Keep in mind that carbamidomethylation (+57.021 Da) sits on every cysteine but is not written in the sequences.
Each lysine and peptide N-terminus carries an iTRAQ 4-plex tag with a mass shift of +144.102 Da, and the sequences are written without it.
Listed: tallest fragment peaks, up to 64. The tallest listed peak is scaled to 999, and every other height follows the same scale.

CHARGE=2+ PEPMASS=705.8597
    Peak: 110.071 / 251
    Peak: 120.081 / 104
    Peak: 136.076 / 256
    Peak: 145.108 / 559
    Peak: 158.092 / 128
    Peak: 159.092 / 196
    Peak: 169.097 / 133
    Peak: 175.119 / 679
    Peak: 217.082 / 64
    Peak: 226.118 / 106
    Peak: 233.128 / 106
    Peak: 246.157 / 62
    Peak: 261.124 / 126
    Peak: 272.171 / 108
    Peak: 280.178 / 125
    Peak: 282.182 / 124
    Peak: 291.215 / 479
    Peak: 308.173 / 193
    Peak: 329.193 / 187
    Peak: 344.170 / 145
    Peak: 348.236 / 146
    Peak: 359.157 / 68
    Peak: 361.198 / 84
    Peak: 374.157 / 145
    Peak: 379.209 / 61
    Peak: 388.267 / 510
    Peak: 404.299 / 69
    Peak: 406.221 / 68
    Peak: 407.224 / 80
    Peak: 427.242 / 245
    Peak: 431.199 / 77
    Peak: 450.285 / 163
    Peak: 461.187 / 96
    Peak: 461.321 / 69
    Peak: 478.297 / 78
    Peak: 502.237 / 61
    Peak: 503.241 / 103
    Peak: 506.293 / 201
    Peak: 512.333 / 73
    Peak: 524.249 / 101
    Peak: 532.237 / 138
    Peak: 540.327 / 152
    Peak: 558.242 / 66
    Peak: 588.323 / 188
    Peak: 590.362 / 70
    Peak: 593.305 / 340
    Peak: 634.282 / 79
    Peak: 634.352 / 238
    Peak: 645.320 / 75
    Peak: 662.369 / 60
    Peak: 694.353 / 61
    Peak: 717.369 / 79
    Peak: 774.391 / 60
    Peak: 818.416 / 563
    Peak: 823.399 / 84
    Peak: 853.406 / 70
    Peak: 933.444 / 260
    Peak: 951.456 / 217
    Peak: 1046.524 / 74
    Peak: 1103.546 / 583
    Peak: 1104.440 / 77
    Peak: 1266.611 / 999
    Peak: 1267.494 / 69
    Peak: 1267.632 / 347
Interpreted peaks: 175.119 [y1]; 1103.546 [y9]; 818.416 [y6]; 145.108 [whole tag]; 593.305 [b4]; 933.444 [y7]; 136.076 [imm Y]; 951.456 [b7]; 159.092 [imm W]; 308.173 [b1]; 588.323 [y4]; 450.285 [a3]; 344.170 [y2-NH3]; 158.092 [y1-NH3]; 280.178 [a1]; 823.399 [b6]; 361.198 [y2]; 717.369 [y5]; 1046.524 [y8]; 359.157 [internal-TEQ]; 694.353 [b5]
Top candidate: YGLDTEQVWR
Certainty: 99%
Close rivals: none in contention
PTMs: only the fixed ones; Elemental formula: C61[13C]3H95N16[15N]O19; Precursor mass error: -0.9 ppm; Bonds covered: 9 of 9; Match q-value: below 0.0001; Protein's organism: Mus musculus; Measured neutral mass: 1409.705 Da; Residues whose order the peaks leave open: none

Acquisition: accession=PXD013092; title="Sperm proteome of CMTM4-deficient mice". This sample is of Mus musculus origin. Recorded for this sample: material: sperm; itraq mix: Cmtm4 knockout and wild type. Digest: trypsin. Instrument for these spectra: Q Exactive.